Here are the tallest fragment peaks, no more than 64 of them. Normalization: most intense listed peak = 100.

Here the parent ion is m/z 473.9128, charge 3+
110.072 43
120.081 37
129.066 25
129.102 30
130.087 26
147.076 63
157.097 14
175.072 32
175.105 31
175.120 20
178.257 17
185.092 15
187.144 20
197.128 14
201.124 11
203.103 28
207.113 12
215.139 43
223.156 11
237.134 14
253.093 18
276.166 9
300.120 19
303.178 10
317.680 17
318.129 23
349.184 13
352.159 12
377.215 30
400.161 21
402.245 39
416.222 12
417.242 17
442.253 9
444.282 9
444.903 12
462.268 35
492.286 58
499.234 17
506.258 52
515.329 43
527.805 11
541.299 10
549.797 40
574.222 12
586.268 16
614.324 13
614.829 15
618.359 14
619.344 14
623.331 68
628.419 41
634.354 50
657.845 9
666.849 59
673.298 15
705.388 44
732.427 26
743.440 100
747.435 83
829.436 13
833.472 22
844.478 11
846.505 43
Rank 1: SSFDHVIKETTR, probability 99%
Elemental formula: C61H98N18O21 | Theoretical neutral mass: 1418.7154 Da | Intensity explained: 53% | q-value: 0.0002 | Protein: Mitochondrial carrier homolog 2 (MTCH2, Q9Y6C9) | Protein positions: 115-126 | Neutral mass: 1418.717 Da
Fragment annotation:
747.435	y6
623.331	y10^2
147.076	a2
666.849	y11^2
492.286	y8^2
506.258	y4
634.354	y5
846.505	y7
110.072	imm. H
549.797	y9^2
120.081	imm. F
175.072	b2
377.215	y3
203.103	int. TT
400.161	int. FDH
175.120	y1
253.093	int. DH
499.234	int. FDHV
317.680	y5^2
614.829	y10-H2O^2 M+1
673.298	b6
185.092	int. TT-H2O
237.134	int. HV
614.324	y10-H2O^2
352.159	int. DHV
574.222	b5
444.903	y11^3
276.166	y2
657.845	y11-H2O^2

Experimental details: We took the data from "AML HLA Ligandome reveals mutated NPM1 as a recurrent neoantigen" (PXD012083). This sample is of Homo sapiens origin. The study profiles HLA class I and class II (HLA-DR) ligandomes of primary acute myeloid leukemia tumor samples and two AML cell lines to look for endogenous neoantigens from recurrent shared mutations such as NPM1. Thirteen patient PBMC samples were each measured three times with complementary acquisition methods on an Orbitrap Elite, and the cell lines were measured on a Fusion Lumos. The sample: clinical group: acute myeloid leukemia; extract: HLA-bound peptides (immunoprecipitation). Which protease was used? None; the peptides were measured undigested. Which fragmentation method? HCD.